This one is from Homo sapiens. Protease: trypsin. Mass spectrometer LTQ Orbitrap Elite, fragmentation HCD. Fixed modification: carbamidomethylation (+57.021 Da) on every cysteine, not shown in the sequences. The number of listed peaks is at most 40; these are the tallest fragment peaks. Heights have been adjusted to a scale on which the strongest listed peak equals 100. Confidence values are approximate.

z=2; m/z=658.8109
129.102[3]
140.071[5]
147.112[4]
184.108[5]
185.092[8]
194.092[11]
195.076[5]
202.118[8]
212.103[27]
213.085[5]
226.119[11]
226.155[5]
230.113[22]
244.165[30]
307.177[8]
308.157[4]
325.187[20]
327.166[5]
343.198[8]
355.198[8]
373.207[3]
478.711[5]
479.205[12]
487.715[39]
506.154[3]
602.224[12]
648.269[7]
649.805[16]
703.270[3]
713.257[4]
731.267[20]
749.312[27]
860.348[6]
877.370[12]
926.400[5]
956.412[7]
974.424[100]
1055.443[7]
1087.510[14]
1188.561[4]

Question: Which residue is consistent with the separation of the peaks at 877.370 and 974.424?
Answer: Difference 97.054, in line with proline (P) (residue mass 97.053).

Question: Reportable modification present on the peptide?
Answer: Modifications to report: none.

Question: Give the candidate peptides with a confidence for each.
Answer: QTLPQTCDEPK
Estimated probability: 0.99

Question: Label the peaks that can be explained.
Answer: 129.102 = y1-18 | 147.112 = y1 | 202.118 = a2 | 212.103 = b2-18 | 213.085 = b2-17 | 226.119 = internal-PQ | 226.155 = y2-18 | 230.113 = b2 | 244.165 = y2 | 325.187 = b3-18 | 327.166 = internal-PQT | 343.198 = b3 | 355.198 = y3-18 | 373.207 = y3 | 478.711 = y8-18(2+) | 479.205 = y8-17(2+) | 487.715 = y8(2+) | 506.154 = internal-TCDE | 602.224 = internal-PQTCD | 648.269 = y5 | 649.805 = precursor-18(2+) | 731.267 = internal-PQTCDE | 749.312 = y6 | 860.348 = y7-17 | 877.370 = y7 | 926.400 = b8-18 | 956.412 = y8-18 | 974.424 = y8 | 1055.443 = b9-18 | 1087.510 = y9 | 1188.561 = y10

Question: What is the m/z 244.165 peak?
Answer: At m/z 244.165: y2, corresponding to the last 2 residues (PK), charge 1+.

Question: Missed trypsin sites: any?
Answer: No.

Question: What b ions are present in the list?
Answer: b2 and b3.